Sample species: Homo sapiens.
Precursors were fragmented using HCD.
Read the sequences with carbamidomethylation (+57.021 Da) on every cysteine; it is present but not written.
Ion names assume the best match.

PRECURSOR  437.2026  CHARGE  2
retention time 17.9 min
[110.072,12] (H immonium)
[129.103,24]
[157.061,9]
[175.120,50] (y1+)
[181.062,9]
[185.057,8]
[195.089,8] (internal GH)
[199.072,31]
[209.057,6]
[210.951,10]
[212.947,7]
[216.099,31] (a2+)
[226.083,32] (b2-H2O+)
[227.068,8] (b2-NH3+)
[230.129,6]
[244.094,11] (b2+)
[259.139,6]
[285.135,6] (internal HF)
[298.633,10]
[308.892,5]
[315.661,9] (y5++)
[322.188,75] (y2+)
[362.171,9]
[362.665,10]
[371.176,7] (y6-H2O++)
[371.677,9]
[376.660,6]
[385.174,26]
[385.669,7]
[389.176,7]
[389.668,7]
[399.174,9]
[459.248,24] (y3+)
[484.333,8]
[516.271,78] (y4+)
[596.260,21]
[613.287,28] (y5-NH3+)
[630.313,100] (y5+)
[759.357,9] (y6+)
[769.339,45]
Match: NENGHFR, high
Mods: none
Bonds covered: 6 of 6
Order not fixed by the main ion series: none